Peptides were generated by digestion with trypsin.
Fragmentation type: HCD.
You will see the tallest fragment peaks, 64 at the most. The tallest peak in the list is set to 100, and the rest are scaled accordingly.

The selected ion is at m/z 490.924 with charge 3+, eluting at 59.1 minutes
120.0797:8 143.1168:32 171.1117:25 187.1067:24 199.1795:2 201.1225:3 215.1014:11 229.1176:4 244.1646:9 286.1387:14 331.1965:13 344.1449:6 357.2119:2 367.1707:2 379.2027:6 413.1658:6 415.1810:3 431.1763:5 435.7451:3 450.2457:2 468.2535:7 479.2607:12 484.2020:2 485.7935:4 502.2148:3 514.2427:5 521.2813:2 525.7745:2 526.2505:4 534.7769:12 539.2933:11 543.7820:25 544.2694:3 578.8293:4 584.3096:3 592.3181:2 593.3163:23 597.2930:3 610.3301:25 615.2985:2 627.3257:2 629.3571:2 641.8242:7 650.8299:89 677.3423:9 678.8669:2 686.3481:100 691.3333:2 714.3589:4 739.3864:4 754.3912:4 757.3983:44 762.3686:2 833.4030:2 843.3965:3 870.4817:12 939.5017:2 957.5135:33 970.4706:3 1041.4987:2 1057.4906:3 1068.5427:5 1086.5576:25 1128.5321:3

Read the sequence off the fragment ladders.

The neutral mass is 1469.750 Da for the 3+ precursor at m/z 490.924.

y ladder, read from the C-terminal end, beginning with water plus a proton (19.018):
y2 244.1646: +225.1468 = a gap consistent with K + P
y3 331.1965: +87.0319 = S
y4 468.2535: +137.0570 = H
y5 539.2933: +71.0398 = A
y6 610.3301: +71.0368 = A
y7 757.3983: +147.0682 = F
y8 870.4817: +113.0834 = L/I
y9 957.5135: +87.0318 = S
y10 1086.5576: +129.0441 = E
Taking the last y ion from MH+ leaves 384.20 = an open gap

b-ion series, N-terminus onward, starting at 1.007 (a proton):
b2 171.1117: +170.1044 = a gap consistent with A + V, or G + L/I
b3 286.1387: +115.0270 = D
b? 714.3589: +428.2202 = an open gap

From b 286.1387, y 1086.5576 and the neutral mass: 99.07 = V

Reading, N- to C-terminus: <170.1044>DVESLFAAHS<225.1468> (unresolved stretches are given as masses). I and L are not distinguished.

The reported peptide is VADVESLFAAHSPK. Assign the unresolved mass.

170.1044: VA, 170.106 by calculation
225.1468: PK, 225.148 by calculation
The peptide's calculated mass is 1469.751 Da.

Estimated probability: 99%
Labelled peaks: 120.0797 -> F immonium, 143.1168 -> a2, 171.1117 -> b2, 187.1067 -> int(DV-CO), 201.1225 -> int(SL), 215.1014 -> int(DV), 229.1176 -> int(VE), 244.1646 -> y2, 286.1387 -> b3, 331.1965 -> y3, 344.1449 -> int(DVE), 367.1707 -> int(AAHS), 379.2027 -> y7 2+, 415.1810 -> int(ADVE), 431.1763 -> int(DVES), 435.7451 -> y8 2+, 450.2457 -> y4-H2O, 468.2535 -> y4, 479.2607 -> y9 2+, 521.2813 -> y5-H2O, 534.7769 -> y10-H2O 2+, 539.2933 -> y5, 543.7820 -> y10 2+, 584.3096 -> y11-H2O 2+, 592.3181 -> y6-H2O, 593.3163 -> y11 2+, 610.3301 -> y6, 641.8242 -> y12-H2O 2+, 650.8299 -> y12 2+, 677.3423 -> y13-H2O 2+, 686.3481 -> y13 2+, 714.3589 -> b7, 739.3864 -> y7-H2O, 757.3983 -> y7, 870.4817 -> y8, 939.5017 -> y9-H2O, 957.5135 -> y9, 1068.5427 -> y10-H2O, 1086.5576 -> y10